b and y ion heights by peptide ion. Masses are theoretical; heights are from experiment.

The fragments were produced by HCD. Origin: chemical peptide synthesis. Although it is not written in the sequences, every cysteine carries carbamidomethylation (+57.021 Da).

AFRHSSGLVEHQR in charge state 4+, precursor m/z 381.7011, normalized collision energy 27
175.119:31 [y1+]
220.622:56 [y3++]
256.640:35 [b4++]
285.143:12 [y4++]
286.152:31 [b8+++]
300.156:18 [b5++]
303.178:68 [y2+]
334.677:28 [y5++]
372.183:35 [b7++]
375.214:27 [b3+]
383.863:10 [y10+++]
419.730:65 [y7++]
428.725:70 [b8++]
435.897:15 [y11+++]
440.236:100 [y3+]
450.562:9 [b12+++]
463.246:36 [y8++]
478.259:26 [b9++]
484.920:41 [y12+++]
506.762:18 [y9++]
512.273:32 [b4+]
542.780:10 [b10++]
569.279:99 [y4+]
668.347:51 [y5+]
743.358:17 [b7+]
838.453:17 [y7+]
856.442:22 [b8+]

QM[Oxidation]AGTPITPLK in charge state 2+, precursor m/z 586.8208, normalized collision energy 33
147.113:50 [y1+]
260.197:19 [y2+]
276.101:6 [b2+]
334.721:7 [y6++]
357.250:100 [y3+]
458.297:36 [y4+]
668.434:62 [y6+]
769.482:8 [y7+]
826.503:25 [y8+]
897.540:31 [y9+]

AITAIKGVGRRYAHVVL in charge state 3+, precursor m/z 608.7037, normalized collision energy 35
132.102:6 [y1+]
185.128:18 [b2+]
231.170:4 [y2+]
286.176:9 [b3+]
357.213:3 [b4+]
467.298:1 [y4+]
585.349:3 [y10++]
613.859:9 [y11++]
655.414:3 [b7+]
677.907:19 [y12++]
679.407:1 [b13++]
734.449:18 [y13++]
747.936:12 [b14++]
769.968:26 [y14++]
797.470:6 [b15++]
820.491:100 [y15++]
847.005:1 [b16++]
877.033:3 [y16++]

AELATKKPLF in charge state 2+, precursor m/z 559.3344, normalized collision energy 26
166.086:11 [y1+]
201.087:54 [b2+]
279.170:2 [y2+]
314.171:32 [b3+]
367.234:3 [y6++]
376.223:17 [y3+]
385.208:13 [b4+]
402.753:12 [y7++]
459.295:100 [y8++]
476.795:14 [b9++]
504.318:12 [y4+]
523.816:18 [y9++]
632.413:14 [y5+]
733.461:36 [y6+]
742.446:14 [b7+]
804.498:40 [y7+]
839.499:2 [b8+]
917.582:23 [y8+]
952.583:2 [b9+]

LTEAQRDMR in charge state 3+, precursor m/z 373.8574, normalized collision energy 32
175.119:18 [y1+]
215.139:3 [b2+]
306.159:100 [y2+]
353.177:2 [y5++]
388.695:14 [y6++]
421.186:5 [y3+]
453.217:16 [y7++]
473.227:1 [b8++]
503.740:36 [y8++]

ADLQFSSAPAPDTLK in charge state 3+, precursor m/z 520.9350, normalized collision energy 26
147.113:16 [y1+]
187.071:13 [b2+]
287.166:29 [y5++]
300.155:10 [b3+]
371.211:100 [y7++]
406.729:8 [y8++]
428.214:17 [b4+]
573.324:43 [y5+]
575.282:24 [b5+]
644.361:5 [y6+]
741.414:53 [y7+]
749.346:15 [b7+]
820.384:30 [b8+]
899.483:6 [y9+]

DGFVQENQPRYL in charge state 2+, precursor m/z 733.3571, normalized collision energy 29
132.102:1 [y1+]
173.056:3 [b2+]
295.165:4 [y2+]
320.124:96 [b3+]
419.193:18 [b4+]
451.266:6 [y3+]
524.265:5 [y8++]
547.251:5 [b5+]
548.319:100 [y4+]
573.799:5 [y9++]
586.278:1 [b10++]
647.333:1 [y10++]
676.378:15 [y5+]
790.421:34 [y6+]
918.395:6 [b8+]
919.463:52 [y7+]
1047.522:72 [y8+]
1146.590:20 [y9+]
1171.549:2 [b10+]

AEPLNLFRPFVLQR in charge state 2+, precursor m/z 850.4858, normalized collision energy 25
175.119:12 [y1+]
201.087:1 [b2+]
298.140:1 [b3+]
303.178:1 [y2+]
416.262:1 [y3+]
531.814:1 [y8++]
588.356:2 [y9++]
638.351:2 [b6+]
645.378:2 [y10++]
750.446:100 [y12++]
759.451:6 [y6+]
763.430:1 [b13++]
941.520:6 [b8+]
1284.710:2 [b11+]
1397.794:1 [b12+]
1525.853:7 [b13+]

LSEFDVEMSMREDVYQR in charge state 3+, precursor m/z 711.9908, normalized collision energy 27
175.119:12 [y1+]
201.123:26 [b2+]
330.166:6 [b3+]
592.280:14 [y9++]
657.800:16 [y10++]
722.321:57 [y11++]
771.856:43 [y12++]
829.369:86 [y13++]
902.903:87 [y14++]
967.425:100 [y15++]
980.427:7 [b16++]
1010.941:97 [y16++]

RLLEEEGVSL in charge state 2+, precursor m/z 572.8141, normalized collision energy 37
132.102:41 [y1+]
219.134:76 [y2+]
270.192:3 [b2+]
318.202:1 [y3+]
321.184:1 [b5++]
383.277:9 [b3+]
385.706:1 [b6++]
414.217:1 [b7++]
507.267:1 [b9++]
512.319:19 [b4+]
641.362:26 [b5+]
770.404:21 [b6+]
827.426:100 [b7+]
926.494:20 [b8+]
1013.526:5 [b9+]

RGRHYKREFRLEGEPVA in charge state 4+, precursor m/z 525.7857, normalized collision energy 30
185.619:2 [b3++]
189.123:2 [y2+]
286.176:5 [y3+]
361.869:1 [b8+++]
462.925:1 [b10+++]
477.778:1 [b7++]
543.634:2 [b12+++]
562.641:4 [b13+++]
605.656:100 [b14+++]
638.006:45 [b15+++]
671.029:51 [b16+++]

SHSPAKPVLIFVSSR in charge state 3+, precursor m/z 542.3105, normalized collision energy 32
175.119:8 [y1+]
225.098:88 [b2+]
262.151:2 [y2+]
312.130:39 [b3+]
349.183:20 [y3+]
353.188:5 [b7++]
402.722:10 [b8++]
448.251:31 [y4+]
459.264:17 [b9++]
480.220:6 [b5+]
509.308:5 [y9++]
515.806:2 [b10++]
573.356:8 [y10++]
595.320:100 [y5+]
608.315:8 [b6+]
657.401:17 [y12++]
700.917:22 [y13++]
708.404:66 [y6+]
804.436:6 [b8+]
821.488:50 [y7+]
917.520:10 [b9+]
920.556:12 [y8+]
1017.609:67 [y9+]
1030.604:2 [b10+]
1145.704:2 [y10+]
1216.741:2 [y11+]

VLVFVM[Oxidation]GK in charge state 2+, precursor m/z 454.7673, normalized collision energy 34
147.113:41 [y1+]
204.134:17 [y2+]
213.160:100 [b2+]
351.170:49 [y3+]
450.238:49 [y4+]
597.307:42 [y5+]
696.375:40 [y6+]
809.459:8 [y7+]